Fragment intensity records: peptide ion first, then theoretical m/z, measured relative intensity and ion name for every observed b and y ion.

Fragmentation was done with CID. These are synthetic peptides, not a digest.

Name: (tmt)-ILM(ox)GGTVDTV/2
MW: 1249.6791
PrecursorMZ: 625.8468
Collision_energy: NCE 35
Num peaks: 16
219.134 15 y2
334.161 27 y3
343.254 19 b1
433.229 8 y4
456.338 23 b2
534.277 4 y5
591.298 4 y6
603.374 42 b3
648.320 12 y7
660.395 4 b4
717.417 8 b5
795.355 15 y8
818.464 35 b6
908.439 15 y9
917.533 100 b7
1032.560 50 b8

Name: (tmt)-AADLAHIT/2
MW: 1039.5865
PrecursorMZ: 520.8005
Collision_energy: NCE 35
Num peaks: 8
370.208 2 y3
404.729 100 b6^2
461.271 53 b7^2
487.271 7 b3
554.330 3 y5
600.355 2 b4
671.393 17 b5
808.451 5 b6

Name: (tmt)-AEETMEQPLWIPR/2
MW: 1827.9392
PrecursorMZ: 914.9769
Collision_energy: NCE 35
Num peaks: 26
272.172 12 y2
301.207 14 b1
385.256 14 y3
430.250 36 b2
455.269 1 y7^2
559.292 41 b3
571.335 16 y4
635.834 1 y10^2
660.340 42 b4
684.419 10 y5
700.356 3 y11^2
764.877 6 y12^2
781.472 78 y6
791.381 52 b5
920.423 27 b6
1038.573 24 y8
1048.482 100 b7
1145.535 8 b8
1169.614 25 y9
1258.619 43 b9
1270.661 55 y10
1399.704 27 y11
1444.698 24 b10
1528.746 20 y12
1557.782 19 b11
1654.835 7 b12

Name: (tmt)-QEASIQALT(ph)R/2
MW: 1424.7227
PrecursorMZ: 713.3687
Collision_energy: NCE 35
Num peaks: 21
356.133 9 y2
358.229 45 b1
391.202 2 y6^2
434.718 5 y7^2
469.217 5 y3
470.237 7 y8^2
487.271 100 b2
534.758 3 y9^2
540.254 29 y4
558.308 46 b3
645.341 42 b4
668.313 25 y5
758.425 33 b5
781.397 10 y6
868.429 23 y7
886.483 47 b6
939.466 37 y8
957.520 37 b7
1068.509 20 y9
1070.604 75 b8
1251.618 15 b9

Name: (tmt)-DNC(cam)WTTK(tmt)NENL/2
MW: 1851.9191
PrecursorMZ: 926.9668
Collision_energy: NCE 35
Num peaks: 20
345.197 11 b1
459.240 4 b2
617.835 1 y8^2
619.271 7 b3
682.855 20 b7^2
697.850 2 y9^2
739.877 16 b8^2
754.872 3 y10^2
804.398 49 b9^2
805.350 10 b4
846.488 8 y5
861.419 100 b10^2
906.398 8 b5
947.536 10 y6
1007.445 5 b6
1048.584 14 y7
1234.663 9 y8
1364.703 1 b7
1394.694 4 y9
1508.736 11 y10

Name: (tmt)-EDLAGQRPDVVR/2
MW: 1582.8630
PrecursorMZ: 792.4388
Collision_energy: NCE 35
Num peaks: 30
274.187 2 y2
359.213 13 b1
373.256 83 y3
463.762 1 y8^2
474.240 75 b2
488.283 2 y4
499.281 2 y9^2
500.275 6 b7^2
548.801 1 b8^2
555.823 99 y10^2
585.336 37 y5
587.324 13 b3
606.315 46 b9^2
613.336 53 y11^2
655.849 8 b10^2
658.361 13 b4
705.383 30 b11^2
715.382 16 b5
741.437 5 y6
843.441 11 b6
869.495 2 y7
926.517 6 y8
997.554 7 y9
999.542 23 b7
1096.595 1 b8
1110.638 44 y10
1211.622 100 b9
1225.665 5 y11
1310.690 7 b10
1409.759 26 b11

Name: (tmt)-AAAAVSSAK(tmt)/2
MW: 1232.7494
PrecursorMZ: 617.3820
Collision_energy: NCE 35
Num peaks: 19
301.207 37 b1
311.192 1 y4^2
360.726 3 y5^2
372.244 43 b2
376.276 100 y1
431.763 5 y7^2
443.282 70 b3
447.313 27 y2
514.319 99 b4
534.345 33 y3
613.387 1 b5
621.377 4 y4
700.419 30 b6
720.445 41 y5
787.451 15 b7
791.482 49 y6
858.488 31 b8
862.520 36 y7
933.557 36 y8